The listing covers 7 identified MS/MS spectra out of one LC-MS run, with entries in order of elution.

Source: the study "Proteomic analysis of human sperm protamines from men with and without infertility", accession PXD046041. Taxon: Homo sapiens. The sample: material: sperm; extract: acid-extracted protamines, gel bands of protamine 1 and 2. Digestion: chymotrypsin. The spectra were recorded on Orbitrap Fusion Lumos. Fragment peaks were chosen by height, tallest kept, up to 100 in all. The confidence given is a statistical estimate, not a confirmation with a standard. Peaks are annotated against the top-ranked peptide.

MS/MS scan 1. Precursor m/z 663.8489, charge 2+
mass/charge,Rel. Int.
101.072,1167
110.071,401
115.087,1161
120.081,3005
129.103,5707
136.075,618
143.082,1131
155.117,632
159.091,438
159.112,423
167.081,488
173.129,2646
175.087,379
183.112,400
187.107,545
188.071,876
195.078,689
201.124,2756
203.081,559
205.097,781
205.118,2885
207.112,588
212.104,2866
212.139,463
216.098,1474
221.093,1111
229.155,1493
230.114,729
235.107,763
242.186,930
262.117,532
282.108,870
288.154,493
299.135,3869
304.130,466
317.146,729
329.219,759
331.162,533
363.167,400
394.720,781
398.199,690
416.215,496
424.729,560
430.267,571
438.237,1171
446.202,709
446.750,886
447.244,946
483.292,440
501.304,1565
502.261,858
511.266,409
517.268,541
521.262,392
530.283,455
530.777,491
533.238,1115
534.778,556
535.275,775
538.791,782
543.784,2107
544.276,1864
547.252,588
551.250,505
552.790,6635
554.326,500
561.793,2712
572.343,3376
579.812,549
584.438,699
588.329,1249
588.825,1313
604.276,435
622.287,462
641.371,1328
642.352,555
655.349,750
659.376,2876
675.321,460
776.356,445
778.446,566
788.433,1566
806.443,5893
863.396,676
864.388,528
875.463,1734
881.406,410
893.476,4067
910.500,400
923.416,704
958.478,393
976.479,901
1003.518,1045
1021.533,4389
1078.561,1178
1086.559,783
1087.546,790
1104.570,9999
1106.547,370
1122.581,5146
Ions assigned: 205.118 y2; 521.262 y5; 242.186 b2; 329.219 b3; 430.267 b4; 501.304 b5; 572.343 b6; 659.376 b7; 806.443 b8; 893.476 b9; 447.244 b9^2+; 1021.533 b10; 511.266 b10^2+; 1122.581 b11; 561.793 b11^2+; 187.107 y2-18; 288.154 y3-18; 416.215 y4-18; 483.292 b5-18; 554.326 b6-18; 641.371 b7-18; 642.352 b7-17; 788.433 b8-18; 394.720 b8-18^2+; 875.463 b9-18; 438.237 b9-18^2+; 1003.518 b10-18; 502.261 b10-18^2+; 1104.570 b11-18; 552.790 b11-18^2+; 778.446 a8; 115.087 int. AA-28; 143.082 int. AA; 173.129 int. LS-28; 183.112 int. LS-18; 201.124 int. LS; 207.112 int. SF-28; 212.104 int. QT-18; 216.098 int. SQ; 230.114 int. QT; 235.107 int. SF; 299.135 int. SQT-18; 317.146 int. SQT; 331.162 int. STAA; 363.167 int. FSQ; 101.072 imm. Q; 120.081 imm. F
Peptide: KLSTAASFSQTVS
Reliability: 99%
Formula: C57H95N15O21
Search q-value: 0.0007
Protein: Chymotrypsinogen A (P00766)

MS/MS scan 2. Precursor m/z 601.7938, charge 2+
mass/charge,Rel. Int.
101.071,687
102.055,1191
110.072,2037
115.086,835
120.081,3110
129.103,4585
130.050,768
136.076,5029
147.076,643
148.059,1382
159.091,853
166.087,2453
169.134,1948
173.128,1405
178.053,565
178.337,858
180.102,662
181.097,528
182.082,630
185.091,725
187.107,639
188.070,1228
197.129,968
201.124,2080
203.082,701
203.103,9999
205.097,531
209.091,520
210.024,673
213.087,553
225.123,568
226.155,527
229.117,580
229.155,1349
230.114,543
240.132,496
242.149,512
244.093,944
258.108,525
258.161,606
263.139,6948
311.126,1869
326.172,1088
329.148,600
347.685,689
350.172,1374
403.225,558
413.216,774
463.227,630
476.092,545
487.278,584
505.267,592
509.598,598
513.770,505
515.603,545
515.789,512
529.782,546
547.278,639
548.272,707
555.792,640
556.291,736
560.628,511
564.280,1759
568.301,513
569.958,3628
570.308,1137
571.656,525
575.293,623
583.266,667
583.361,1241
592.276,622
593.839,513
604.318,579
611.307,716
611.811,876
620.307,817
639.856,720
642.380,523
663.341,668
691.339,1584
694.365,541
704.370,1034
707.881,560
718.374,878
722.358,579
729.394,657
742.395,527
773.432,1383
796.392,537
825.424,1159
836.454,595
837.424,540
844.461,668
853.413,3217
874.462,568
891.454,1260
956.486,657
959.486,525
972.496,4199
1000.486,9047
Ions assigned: 203.103 y2; 350.172 y3; 773.432 y7; 844.461 y8; 959.486 y9; 244.093 b3; 853.413 b9; 1000.486 b10; 185.091 y2-18; 101.071 a2; 825.424 a9; 972.496 a10; 120.081 imm. F
Peptide: AGDDAPRAVFPS
Reliability: 85%
Other candidates: something else, probability 15%
Formula: C52H79N15O18
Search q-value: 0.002

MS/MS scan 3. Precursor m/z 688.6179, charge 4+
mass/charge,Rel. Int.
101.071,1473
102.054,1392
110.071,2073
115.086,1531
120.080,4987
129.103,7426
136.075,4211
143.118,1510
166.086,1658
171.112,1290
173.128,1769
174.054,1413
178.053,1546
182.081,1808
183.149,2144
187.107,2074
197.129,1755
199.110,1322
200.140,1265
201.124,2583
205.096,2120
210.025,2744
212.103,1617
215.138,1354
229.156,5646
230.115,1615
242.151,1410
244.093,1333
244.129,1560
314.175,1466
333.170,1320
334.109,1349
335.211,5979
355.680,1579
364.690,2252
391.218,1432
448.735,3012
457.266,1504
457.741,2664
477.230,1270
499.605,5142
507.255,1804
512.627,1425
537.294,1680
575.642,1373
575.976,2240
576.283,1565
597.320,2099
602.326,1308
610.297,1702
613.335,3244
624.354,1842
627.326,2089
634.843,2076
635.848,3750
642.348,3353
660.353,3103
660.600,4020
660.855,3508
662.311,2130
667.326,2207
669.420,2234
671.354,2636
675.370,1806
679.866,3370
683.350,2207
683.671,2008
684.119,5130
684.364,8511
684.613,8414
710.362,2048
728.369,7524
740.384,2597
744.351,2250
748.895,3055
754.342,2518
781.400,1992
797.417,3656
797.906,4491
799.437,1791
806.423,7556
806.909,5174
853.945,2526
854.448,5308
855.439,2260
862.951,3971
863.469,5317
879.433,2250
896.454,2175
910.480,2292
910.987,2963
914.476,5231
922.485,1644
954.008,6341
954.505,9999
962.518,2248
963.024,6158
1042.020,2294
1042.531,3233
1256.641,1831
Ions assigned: 229.156 y2; 669.420 y5; 335.211 y5^2+; 748.895 y12^2+; 499.605 y12^3+; 806.423 y13^2+; 862.951 y14^2+; 575.642 y14^3+; 613.335 y15^3+; 963.024 y16^2+; 642.348 y16^3+; 675.370 y17^3+; 242.151 b2; 627.326 b5; 728.369 b6; 364.690 b6^2+; 914.476 b8; 457.741 b8^2+; 1042.020 b18^2+; 740.384 y12-17^2+; 797.417 y13-18^2+; 797.906 y13-17^2+; 853.945 y14-18^2+; 854.448 y14-17^2+; 910.987 y15-17^2+; 954.008 y16-18^2+; 954.505 y16-17^2+; 610.297 b5-17; 710.362 b6-18; 355.680 b6-18^2+; 896.454 b8-18; 448.735 b8-18^2+; 101.071 a1; 684.119 prec-18^4+; 684.364 prec-17^4+; 173.128 int. TV-28; 187.107 int. VS; 201.124 int. TV; 102.054 imm. E; 575.976 y14^3+ M+1; 684.613 prec-17^4+ M+1; 1042.531 b18^2+ M+1
Peptide: QIRDNTVSIIDEEQLRGDRRQPL
Reliability: 90%
Formula: C114H195N39O40
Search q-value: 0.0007
Protein: Cylicin-2 (CYLC2, Q14093)

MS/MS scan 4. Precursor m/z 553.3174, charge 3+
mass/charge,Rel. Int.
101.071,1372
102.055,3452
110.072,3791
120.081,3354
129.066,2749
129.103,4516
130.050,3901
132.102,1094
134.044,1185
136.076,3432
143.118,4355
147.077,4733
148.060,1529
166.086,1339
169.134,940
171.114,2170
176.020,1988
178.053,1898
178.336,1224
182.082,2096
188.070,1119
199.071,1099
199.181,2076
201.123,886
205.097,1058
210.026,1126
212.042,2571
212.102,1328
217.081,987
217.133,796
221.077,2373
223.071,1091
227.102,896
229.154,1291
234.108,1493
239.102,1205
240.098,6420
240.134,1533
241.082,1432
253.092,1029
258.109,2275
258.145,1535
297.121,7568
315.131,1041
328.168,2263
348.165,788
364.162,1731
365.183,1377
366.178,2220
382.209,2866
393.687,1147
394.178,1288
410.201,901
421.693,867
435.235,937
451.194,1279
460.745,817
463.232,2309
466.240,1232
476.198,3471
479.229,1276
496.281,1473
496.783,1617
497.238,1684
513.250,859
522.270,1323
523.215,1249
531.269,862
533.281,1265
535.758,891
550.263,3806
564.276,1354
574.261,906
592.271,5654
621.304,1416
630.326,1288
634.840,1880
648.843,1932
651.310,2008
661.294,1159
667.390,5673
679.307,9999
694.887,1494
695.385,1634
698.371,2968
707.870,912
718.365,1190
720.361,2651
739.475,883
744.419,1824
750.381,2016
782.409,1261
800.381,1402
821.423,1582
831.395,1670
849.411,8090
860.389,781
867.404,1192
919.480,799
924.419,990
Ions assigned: 132.102 y1; 229.154 y2; 667.390 y7; 782.409 y8; 919.480 y9; 694.887 y13^2+; 744.419 y14^2+; 171.114 b2; 739.475 b7; 496.281 b9^2+; 143.118 a2; 110.072 imm. H; 496.783 b9^2+ M+1; 695.385 y13^2+ M+1
Peptide: GIVKDIIHDPGRGAPL
Reliability: 90%
Formula: C74H124N22O21
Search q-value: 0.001
Protein: Large ribosomal subunit protein uL2 (RPL8, P62917)

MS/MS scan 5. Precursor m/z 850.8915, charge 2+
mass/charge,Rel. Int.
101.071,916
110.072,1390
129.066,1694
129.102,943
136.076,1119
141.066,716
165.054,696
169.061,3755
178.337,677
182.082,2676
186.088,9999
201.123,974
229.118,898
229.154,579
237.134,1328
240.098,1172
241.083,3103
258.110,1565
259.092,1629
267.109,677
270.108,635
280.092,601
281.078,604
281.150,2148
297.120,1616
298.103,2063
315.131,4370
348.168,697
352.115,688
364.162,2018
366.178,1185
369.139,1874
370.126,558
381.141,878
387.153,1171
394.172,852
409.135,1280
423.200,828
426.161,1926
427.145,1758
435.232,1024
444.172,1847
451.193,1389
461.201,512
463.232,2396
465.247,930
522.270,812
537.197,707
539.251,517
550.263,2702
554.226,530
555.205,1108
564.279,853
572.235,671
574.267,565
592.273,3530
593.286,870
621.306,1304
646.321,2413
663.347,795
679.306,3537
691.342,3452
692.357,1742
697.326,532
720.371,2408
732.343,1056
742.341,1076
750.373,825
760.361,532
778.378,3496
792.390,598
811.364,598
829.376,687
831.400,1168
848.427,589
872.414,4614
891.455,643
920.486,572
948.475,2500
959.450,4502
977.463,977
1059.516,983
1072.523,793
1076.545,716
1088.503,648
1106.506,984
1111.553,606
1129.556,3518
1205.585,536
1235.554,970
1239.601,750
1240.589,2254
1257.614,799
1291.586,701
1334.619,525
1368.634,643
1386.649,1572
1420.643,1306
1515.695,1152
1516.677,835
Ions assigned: 182.082 y1; 281.150 y2; 646.321 y5; 872.414 y7; 959.450 y8; 1072.523 y9; 1129.556 y10; 1257.614 y11; 1386.649 y12; 1515.695 y13; 186.088 b2; 315.131 b3; 444.172 b4; 572.235 b5; 742.341 b7; 829.376 b8; 1291.586 b12; 1420.643 b13; 760.361 b14^2+; 1111.553 y10-18; 1239.601 y11-18; 1240.589 y11-17; 1368.634 y12-18; 169.061 b2-17; 297.120 b3-18; 298.103 b3-17; 426.161 b4-18; 427.145 b4-17; 554.226 b5-18; 555.205 b5-17; 811.364 b8-18; 201.123 int. LS; 229.118 int. VE; 237.134 int. HV; 240.098 int. QE-18; 241.083 int. EE-18; 258.110 int. QE; 259.092 int. EE; 267.109 int. EH; 348.168 int. EHV-18; 364.162 int. PEH; 366.178 int. EHV; 369.139 int. QEE-18; 387.153 int. QEE; 451.193 int. SPEH; 463.232 int. PEHV; 465.247 int. HVEV; 592.273 int. PEHVE; 691.342 int. PEHVEV; 101.071 imm. Q; 110.072 imm. H; 136.076 imm. Y
Peptide: GQEEQGLSPEHVEVY
Reliability: 99%
Formula: C73H109N19O28
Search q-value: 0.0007
Protein: Protamine-2 (PRM2, P04554)

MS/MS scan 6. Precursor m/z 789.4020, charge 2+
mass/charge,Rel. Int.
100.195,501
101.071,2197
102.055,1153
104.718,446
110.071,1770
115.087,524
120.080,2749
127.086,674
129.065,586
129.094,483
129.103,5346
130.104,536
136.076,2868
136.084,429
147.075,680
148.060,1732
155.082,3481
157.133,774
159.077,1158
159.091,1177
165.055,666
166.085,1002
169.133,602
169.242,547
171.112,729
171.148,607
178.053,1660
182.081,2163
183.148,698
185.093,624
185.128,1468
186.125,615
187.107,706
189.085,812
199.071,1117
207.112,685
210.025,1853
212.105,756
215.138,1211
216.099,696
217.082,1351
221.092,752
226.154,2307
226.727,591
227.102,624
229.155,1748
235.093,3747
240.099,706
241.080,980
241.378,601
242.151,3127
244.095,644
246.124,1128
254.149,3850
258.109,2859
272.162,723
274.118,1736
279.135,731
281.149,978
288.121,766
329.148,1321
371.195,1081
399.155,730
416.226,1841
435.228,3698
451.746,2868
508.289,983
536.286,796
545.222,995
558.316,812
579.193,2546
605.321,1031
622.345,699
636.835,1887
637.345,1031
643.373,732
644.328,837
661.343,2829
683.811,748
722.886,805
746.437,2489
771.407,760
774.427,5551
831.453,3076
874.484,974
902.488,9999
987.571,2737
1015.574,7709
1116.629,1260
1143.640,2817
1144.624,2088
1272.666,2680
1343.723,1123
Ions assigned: 148.060 y1; 235.093 y2; 661.343 b6; 774.427 b7; 831.453 b8; 416.226 b8^2+; 902.488 b9; 451.746 b9^2+; 1015.574 b10; 508.289 b10^2+; 1143.640 b11; 1272.666 b12; 636.835 b12^2+; 1343.723 b13; 217.082 y2-18; 288.121 y3-18; 545.222 y5-18; 746.437 a7; 987.571 a10; 242.151 int. AIG; 329.148 int. QEA; 371.195 int. LQE; 101.071 imm. Q; 102.055 imm. E; 120.080 imm. F
Peptide: RFQSAAIGALQEASE
Reliability: 99%
Formula: C67H108N20O24
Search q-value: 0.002

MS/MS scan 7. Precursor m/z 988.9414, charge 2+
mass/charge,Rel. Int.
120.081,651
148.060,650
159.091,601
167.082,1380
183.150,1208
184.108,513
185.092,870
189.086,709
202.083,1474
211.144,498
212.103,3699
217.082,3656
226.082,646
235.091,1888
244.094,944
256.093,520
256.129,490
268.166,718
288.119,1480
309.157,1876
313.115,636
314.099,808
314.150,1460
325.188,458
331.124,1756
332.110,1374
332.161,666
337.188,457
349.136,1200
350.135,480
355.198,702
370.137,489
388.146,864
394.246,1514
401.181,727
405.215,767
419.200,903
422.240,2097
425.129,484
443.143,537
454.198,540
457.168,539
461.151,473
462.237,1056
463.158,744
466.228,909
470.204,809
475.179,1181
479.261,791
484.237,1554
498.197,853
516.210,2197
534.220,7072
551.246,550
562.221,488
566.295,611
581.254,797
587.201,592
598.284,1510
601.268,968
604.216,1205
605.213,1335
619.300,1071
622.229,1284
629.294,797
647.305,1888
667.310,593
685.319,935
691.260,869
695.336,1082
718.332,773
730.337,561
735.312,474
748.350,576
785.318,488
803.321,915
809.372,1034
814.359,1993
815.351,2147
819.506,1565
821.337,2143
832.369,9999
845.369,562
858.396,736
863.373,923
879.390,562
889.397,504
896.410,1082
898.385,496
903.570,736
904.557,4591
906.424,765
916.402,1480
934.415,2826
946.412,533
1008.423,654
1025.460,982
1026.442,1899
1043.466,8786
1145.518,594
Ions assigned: 148.060 y1; 235.091 y2; 349.136 y3; 622.229 y6; 735.312 y7; 832.369 y8; 946.412 y9; 1043.466 y10; 217.082 b2; 288.119 b3; 821.337 b8; 934.415 b9; 1145.518 b11; 331.124 y3-18; 332.110 y3-17; 461.151 y4-17; 604.216 y6-18; 814.359 y8-18; 1025.460 y10-18; 1026.442 y10-17; 454.198 b5-18; 601.268 b6-18; 803.321 b8-18; 916.402 b9-18; 189.086 a2; 906.424 a9; 167.082 int. PS-18; 183.150 int. IP-28; 184.108 int. PN-28; 185.092 int. PS; 202.083 int. NS; 211.144 int. IP; 212.103 int. PN; 226.082 int. EN-18; 244.094 int. EN; 256.129 int. APS; 268.166 int. PIG; 309.157 int. PNP; 314.150 int. PSF-18; 325.188 int. IPN; 332.161 int. PSF; 350.135 int. FSD; 355.198 int. PIGS; 388.146 int. GSEN; 422.240 int. IPNP; 479.261 int. PNPIG; 484.237 int. PIGSE; 534.220 int. PSFSD; 566.295 int. PNPIGS; 598.284 int. PIGSEN; 647.305 int. PSFSDI; 120.081 imm. F
Peptide: TDAPSFSDIPNPIGSENSE
Reliability: 99%
Formula: C83H125N21O35
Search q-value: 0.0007
Protein: Alpha-S1-casein (CSN1S1, P02662)